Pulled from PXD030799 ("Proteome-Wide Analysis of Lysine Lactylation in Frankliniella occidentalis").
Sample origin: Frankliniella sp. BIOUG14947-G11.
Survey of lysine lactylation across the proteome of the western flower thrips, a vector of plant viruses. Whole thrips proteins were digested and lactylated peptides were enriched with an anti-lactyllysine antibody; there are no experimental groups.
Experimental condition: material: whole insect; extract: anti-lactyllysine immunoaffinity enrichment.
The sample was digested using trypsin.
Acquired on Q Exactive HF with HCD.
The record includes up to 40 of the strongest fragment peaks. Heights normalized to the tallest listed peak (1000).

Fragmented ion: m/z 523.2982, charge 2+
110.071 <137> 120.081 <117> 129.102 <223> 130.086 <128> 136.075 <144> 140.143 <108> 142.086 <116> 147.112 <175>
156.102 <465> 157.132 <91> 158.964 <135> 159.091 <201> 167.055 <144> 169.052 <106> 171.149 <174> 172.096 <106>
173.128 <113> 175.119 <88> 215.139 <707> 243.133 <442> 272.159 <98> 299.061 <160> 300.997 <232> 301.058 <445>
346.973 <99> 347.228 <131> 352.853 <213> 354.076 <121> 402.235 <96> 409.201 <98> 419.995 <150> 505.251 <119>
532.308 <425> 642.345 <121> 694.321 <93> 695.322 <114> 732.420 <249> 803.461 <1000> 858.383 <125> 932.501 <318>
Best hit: LEAK(+72.02)GQSLK
Probability: 0.90
Runners-up: none close
Modifications: lactylation on K4; Calculated monoisotopic mass: 1044.5815 Da; Precursor error: +0.3 ppm; Intensity explained: 48%; Backbone bonds with an ion: 6 of 8; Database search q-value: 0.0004; Order not fixed by the main ion series: G5-Q6, S7-L8
Labelled peaks:
y1-H2O 129.102
y1-NH3 130.086
y1 147.112
a2 215.139
b2 243.133
int(AK(+72.02)) 272.159
y3 347.228
y7++ 402.235
y5 532.308
y6 732.420
y7 803.461
y8 932.501